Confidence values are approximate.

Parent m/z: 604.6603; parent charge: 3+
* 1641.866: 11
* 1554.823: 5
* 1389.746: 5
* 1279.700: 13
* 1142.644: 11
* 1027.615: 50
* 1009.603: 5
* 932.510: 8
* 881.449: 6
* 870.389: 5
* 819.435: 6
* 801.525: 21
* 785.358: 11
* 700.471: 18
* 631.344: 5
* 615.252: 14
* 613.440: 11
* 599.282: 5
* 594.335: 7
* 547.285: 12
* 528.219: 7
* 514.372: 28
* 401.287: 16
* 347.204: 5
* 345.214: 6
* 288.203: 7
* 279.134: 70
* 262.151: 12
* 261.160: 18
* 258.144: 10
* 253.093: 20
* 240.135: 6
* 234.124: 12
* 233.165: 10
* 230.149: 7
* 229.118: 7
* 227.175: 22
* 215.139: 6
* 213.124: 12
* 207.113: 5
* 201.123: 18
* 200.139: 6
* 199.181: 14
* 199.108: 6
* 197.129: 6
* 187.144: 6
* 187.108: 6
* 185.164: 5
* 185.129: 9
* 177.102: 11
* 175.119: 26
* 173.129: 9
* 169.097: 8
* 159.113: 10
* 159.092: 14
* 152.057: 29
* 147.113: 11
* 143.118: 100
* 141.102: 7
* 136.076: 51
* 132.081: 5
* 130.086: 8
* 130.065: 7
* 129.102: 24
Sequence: (cam)-LSFQHDPETSVLILR - highly likely
Modified residues: carbamidomethylation on the N-terminus
Elemental formula: C81H130N22O25
Theoretical neutral mass: 1810.9577 Da
Mass error: +0.7 ppm
Explained intensity: 50%
Bond coverage: 12 of 14
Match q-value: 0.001
Precursor neutral mass: 1810.959 Da
Residues whose order the peaks leave open: F3-Q4, P7-E8
Assigned peaks: y1 +R (175.119), y2 +L (288.203), y3 +I (401.287), y4 +L (514.372), y5 +V (613.440), y6 +S (700.471), y7 +T (801.525), y9 +PE (1027.615), y10 +D (1142.644), y11 +H (1279.700), y13 +FQ (1554.823), y14 +S (1641.866), b2 +(cam)-LS (258.144), b6 (785.358), b14²⁺ (819.435), y9-H2O (1009.603), y11-H2O²⁺ (631.344), y12-H2O (1389.746), b2-H2O (240.135), a1 (143.118), a2 (230.149), internal SV-CO (159.113), internal SV-H2O (169.097), internal SV (187.108), internal LI-CO (199.181), internal LI (227.175), internal HD (253.093), internal FQHD (528.219)

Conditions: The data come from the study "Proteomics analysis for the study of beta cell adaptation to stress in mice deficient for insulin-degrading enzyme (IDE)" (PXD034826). The sample material stems from Mus musculus. The sample: strain: NOD; material: pancreatic islets. The proteins were cleaved with trypsin. The peptides were measured on timsTOF. The peak lists were processed by MaxQuant, which moves fragments of known charge to their 1+ m/z.